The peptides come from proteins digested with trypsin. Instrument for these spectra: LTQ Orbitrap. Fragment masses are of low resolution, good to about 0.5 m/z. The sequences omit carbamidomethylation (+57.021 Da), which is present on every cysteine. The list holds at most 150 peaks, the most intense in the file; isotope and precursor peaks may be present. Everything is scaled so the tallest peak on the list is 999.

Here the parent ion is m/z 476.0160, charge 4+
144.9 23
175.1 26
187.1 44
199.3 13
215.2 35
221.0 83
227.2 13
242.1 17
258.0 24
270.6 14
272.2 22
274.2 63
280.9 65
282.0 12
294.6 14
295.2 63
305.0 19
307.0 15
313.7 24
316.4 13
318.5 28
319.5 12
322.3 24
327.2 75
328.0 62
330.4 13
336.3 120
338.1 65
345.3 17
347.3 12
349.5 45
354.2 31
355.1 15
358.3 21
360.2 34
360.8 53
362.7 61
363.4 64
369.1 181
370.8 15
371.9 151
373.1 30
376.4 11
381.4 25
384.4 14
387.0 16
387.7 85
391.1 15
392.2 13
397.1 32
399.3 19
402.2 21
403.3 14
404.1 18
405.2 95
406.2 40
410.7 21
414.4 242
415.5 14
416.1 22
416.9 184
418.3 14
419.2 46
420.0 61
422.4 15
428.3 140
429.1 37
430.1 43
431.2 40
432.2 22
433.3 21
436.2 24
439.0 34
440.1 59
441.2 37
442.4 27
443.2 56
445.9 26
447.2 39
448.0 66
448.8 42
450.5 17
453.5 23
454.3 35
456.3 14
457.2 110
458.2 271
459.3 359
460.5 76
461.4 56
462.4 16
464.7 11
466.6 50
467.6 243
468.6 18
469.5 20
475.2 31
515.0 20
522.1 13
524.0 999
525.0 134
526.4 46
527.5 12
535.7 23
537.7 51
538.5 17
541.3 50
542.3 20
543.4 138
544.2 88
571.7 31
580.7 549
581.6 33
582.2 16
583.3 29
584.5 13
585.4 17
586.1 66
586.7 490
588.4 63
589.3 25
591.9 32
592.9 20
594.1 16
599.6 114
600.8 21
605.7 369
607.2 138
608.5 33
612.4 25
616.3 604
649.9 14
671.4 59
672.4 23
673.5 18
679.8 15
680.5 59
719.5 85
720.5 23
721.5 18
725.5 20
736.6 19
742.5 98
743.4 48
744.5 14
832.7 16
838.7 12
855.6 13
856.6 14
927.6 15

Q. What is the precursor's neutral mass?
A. Neutral mass: 1900.035 Da; formula: (m/z − 1.00728) × 4.

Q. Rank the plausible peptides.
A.
- SGERLQALTLLMIHYR, 99%

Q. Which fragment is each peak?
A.
ion	m/z
y1	175.1
y4	588.4
y5	719.5
y6^2+	416.9
y8^2+	524.0
y9^2+	580.7
y9^3+	387.7
y10^2+	616.3
y14^3+	586.7
y15^3+	605.7
b3	274.2
b5	543.4
b6	671.4
b6^2+	336.3
b7	742.5
b7^2+	371.9
b8^2+	428.3
y3-H2O	457.2
y3-NH3	458.2
y4 M+1	589.3
b6 M+1	672.4
y5 M+1	720.5
b7 M+1	743.4

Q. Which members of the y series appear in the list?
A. y1, y4, y5, y6, y8, y9, y10, y14 and y15.

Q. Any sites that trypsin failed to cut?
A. 1, C-terminal to R4.

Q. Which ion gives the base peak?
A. m/z 524.0 = y8^2+; the last 8 residues (TLLMIHYR), charge 2+.

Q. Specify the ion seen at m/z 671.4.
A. Ion: b6. m/z: 671.4. Corresponds to the first 6 residues (SGERLQ), charge 1+.